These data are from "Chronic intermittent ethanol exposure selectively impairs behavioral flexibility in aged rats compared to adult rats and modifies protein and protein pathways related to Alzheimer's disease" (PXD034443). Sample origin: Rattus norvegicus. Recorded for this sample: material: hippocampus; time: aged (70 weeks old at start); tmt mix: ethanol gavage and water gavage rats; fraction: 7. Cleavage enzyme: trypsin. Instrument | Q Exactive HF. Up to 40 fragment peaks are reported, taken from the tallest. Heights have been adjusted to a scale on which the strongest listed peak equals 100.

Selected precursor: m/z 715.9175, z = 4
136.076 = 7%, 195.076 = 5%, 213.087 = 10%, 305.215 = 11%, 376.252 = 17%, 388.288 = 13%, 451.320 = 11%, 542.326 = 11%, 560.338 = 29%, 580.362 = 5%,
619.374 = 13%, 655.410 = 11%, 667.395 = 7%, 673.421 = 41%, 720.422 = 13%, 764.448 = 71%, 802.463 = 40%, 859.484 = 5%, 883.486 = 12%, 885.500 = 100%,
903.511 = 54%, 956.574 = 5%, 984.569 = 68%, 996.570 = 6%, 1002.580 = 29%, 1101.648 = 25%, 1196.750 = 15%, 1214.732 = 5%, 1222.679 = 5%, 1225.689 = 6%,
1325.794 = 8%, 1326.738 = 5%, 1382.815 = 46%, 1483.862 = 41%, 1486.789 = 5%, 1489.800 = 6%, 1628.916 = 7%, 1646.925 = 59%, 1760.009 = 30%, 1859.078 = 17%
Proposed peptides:
1. (+304.21)-APSIETVVLYTGEK(+304.21)PSEK(+304.21) (99%)
PTMs: a TMTpro tag on the N-terminus, a TMTpro tag on K14 and a TMTpro tag on K18
Molecular formula: C111[13C]21H217N23[15N]6O39
Calculated mass: 2859.6415 Da
Precursor mass error: -0.2 ppm
Explained intensity: 91%
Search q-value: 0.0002
Taxon: Rattus norvegicus
Precursor neutral mass: 2859.641 Da
Peak labels: 136.08 = imm Y; 305.22 = cleaved tag; 376.25 = b1; 451.32 = y1; 542.33 = b3-H2O; 560.34 = b3; 580.36 = y2; 619.37 = internal-GEK(+304.21); 655.41 = b4-H2O; 667.40 = y3; 673.42 = b4; 720.42 = internal-TGEK(+304.21); 764.45 = y4; 802.46 = b5; 885.50 = b6-H2O; 903.51 = b6; 984.57 = b7-H2O; 1002.58 = b7; 1101.65 = b8; 1196.75 = y5; 1214.73 = b9; 1325.79 = y6; 1382.82 = y7; 1483.86 = y8; 1628.92 = y9-H2O; 1646.93 = y9; 1760.01 = y10; 1859.08 = y11